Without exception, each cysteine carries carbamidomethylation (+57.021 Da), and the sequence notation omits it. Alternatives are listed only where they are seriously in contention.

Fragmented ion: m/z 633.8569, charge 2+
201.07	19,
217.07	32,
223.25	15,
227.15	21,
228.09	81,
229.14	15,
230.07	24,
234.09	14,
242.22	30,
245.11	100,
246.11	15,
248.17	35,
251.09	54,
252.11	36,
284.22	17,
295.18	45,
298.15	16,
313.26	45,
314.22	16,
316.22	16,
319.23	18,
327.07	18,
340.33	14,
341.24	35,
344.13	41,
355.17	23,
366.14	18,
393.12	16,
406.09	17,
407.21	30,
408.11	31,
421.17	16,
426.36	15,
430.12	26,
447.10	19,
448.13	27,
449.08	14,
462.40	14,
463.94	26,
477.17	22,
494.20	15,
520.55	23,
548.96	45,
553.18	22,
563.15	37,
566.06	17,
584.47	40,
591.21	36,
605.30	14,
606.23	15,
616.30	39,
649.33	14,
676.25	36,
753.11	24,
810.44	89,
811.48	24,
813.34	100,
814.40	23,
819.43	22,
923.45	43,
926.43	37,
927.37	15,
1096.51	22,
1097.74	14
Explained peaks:
m/z 228.09: b3
m/z 230.07: y2-H2O
m/z 248.17: y2
m/z 319.23: y3
m/z 341.24: b4
m/z 407.21: y7++
m/z 430.12: y4-H2O
m/z 448.13: y4
m/z 463.94: y8++
m/z 548.96: y10++
m/z 563.15: y5
m/z 584.47: y11++
m/z 591.21: b6
m/z 676.25: y6
m/z 813.34: y7
m/z 814.40: y7 M+1
m/z 819.43: b8
m/z 926.43: y8
m/z 927.37: y8 M+1
m/z 1096.51: y10
Leading candidate: VAGLIHLDEATK
Probability correct: 99%
Lower-ranked matches: none found
Modifications: none
Formula: C56H95N15O18
Calculated monoisotopic mass: 1265.6980 Da
Precursor mass error: +1.0 ppm
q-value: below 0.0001

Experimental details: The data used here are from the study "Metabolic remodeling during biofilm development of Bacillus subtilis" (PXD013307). Derived from Bacillus subtilis subsp. subtilis NCIB 3610 = ATCC 6051 = DSM 10. Experimental condition: strain: NCIB 3610; material: pellicle biofilm cells; time: 32 h. Protease: trypsin. Fragmentation used: HCD. Fragment masses are of low resolution, good to about 0.5 m/z.